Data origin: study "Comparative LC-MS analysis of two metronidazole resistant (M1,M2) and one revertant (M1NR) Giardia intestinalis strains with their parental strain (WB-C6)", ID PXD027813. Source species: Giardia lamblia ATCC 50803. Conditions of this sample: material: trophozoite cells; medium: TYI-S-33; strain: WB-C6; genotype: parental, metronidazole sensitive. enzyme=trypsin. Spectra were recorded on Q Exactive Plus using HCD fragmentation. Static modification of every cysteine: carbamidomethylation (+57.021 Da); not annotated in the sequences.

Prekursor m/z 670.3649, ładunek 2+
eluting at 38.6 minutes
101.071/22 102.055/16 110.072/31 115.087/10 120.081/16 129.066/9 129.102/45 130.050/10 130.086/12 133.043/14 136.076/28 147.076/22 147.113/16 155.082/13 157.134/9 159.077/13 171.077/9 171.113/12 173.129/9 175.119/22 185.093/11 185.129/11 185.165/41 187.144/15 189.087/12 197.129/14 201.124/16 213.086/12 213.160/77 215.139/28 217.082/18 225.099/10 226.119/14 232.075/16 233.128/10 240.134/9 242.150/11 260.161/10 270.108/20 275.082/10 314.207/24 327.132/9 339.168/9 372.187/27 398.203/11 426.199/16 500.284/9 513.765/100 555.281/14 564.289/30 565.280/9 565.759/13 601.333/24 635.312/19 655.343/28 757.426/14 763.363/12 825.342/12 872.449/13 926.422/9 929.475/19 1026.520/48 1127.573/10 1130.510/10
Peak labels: y2 +AG at 147.08 | y4 +PQ at 372.19 | y5 +K at 500.28 | y6 +T at 601.33 | y8 +GV at 757.43 | y9 +D at 872.45 | y10 +G at 929.48 | y11 +P at 1026.52 | y11^2+ at 513.77 | y12 +T at 1127.57 | y12^2+ at 564.29 | b2 +VL at 213.16 | b3 +T at 314.21 | y2-H2O at 129.07 | y12-H2O^2+ at 555.28 | a2 at 185.17 | PGD internal at 270.11 | PGDG internal at 327.13 | PGDGV internal at 426.20 | imm(Q) at 101.07
Assignment: VLTPGDGVTKPQAG (toss-up); else VITPGDGVTKPQAG (toss-up)
Neutral mass: 1338.715 Da